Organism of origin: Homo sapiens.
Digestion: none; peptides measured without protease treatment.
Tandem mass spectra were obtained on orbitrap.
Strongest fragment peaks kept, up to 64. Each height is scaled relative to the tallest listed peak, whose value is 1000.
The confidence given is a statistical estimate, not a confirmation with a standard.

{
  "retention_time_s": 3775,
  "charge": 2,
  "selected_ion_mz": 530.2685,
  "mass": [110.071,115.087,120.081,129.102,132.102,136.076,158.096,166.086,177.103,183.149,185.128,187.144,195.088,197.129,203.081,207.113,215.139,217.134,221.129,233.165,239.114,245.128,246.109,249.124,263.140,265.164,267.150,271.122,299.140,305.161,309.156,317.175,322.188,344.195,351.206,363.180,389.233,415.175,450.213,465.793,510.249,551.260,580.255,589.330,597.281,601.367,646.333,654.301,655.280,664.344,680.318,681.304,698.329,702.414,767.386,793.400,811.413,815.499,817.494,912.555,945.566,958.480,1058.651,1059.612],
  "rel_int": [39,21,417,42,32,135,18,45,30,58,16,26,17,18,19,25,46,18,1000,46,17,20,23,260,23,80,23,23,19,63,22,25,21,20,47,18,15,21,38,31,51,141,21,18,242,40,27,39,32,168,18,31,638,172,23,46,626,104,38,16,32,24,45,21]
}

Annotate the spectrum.
y1 +F = 166.086, y2 +R = 322.188, y4 +GM = 510.249, y5 +S = 597.281, y6 +T = 698.329, y7 +I = 811.413, y8 +F = 958.480, b2 +TF = 249.124, y2-NH3 = 305.161, y5-NH3 = 580.255, y6-H2O = 680.318, y6-NH3 = 681.304, y7-H2O = 793.400, b3-H2O = 344.195, a2 = 221.129, internal IT-CO = 187.144, internal IT-H2O = 197.129, internal IT = 215.139, internal TSG = 246.109, imm F = 120.081

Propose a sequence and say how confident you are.
#1 TFITSGMRF | 0.99

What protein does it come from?
Phospholipid transfer protein (PLTP, P55058), residues 170 to 178.